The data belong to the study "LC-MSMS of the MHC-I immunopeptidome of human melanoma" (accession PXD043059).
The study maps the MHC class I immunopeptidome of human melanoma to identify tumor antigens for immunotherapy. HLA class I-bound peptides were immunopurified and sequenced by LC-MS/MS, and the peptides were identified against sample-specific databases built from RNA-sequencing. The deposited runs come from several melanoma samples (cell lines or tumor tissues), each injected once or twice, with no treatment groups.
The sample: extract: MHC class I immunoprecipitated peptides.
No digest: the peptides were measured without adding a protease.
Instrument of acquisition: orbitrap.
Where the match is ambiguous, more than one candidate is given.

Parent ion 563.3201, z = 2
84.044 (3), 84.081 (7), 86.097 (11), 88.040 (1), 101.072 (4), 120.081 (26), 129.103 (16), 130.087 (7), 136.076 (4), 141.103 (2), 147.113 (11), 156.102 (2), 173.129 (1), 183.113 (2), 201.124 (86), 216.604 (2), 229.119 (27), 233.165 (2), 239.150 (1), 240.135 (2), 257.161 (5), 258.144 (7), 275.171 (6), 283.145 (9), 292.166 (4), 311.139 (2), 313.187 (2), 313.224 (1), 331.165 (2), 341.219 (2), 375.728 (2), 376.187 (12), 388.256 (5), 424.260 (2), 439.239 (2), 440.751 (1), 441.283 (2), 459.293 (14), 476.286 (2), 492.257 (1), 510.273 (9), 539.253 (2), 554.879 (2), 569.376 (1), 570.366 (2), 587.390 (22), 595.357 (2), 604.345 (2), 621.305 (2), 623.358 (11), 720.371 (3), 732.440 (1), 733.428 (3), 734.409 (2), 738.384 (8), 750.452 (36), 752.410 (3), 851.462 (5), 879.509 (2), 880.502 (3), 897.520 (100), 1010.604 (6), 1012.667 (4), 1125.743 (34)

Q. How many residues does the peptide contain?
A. It has 9 residues.

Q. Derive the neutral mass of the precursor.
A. 1124.626 Da, i.e. (m/z − 1.00728) × 2.

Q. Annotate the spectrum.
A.
84.04 imm(Q-NH3)
84.08 imm(K-NH3)
86.10 imm(L/I)
88.04 a1
101.07 imm(Q)
120.08 imm(F)
129.10 y1-H2O
130.09 y1-NH3
136.08 imm(Y)
147.11 y1
201.12 a2
229.12 b2
257.16 y2-H2O
258.14 y2-NH3
275.17 y2
283.15 int. FY-CO
292.17 int. YK
311.14 int. FY
313.19 int. AIQ
313.22 int. KAI
375.73 y6^2
376.19 b3
388.26 y3
440.75 y7-NH3^2
441.28 y4-H2O
459.29 y4
476.29 int. YKAI
510.27 int. FYKA
539.25 b4
570.37 y5-NH3
587.39 y5
720.37 b6-H2O
733.43 y6-NH3
738.38 b6
750.45 y6
851.46 b7
880.50 y7-NH3
897.52 y7
1010.60 y8

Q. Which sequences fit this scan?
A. DIFYKAIQK
Confidence in the match: secure, 99%
Other candidates: -

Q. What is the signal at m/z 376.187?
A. m/z 376.187 is assigned as b3, that is, the first 3 residues (DIF), charge 1+.

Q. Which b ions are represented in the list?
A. b2, b3, b4, b6 and b7.

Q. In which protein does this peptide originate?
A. Lanosterol 14-alpha demethylase (CYP51A1, Q16850), residues 268 to 276.

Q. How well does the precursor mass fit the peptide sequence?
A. Computed m/z 563.3188, giving +2.4 ppm error.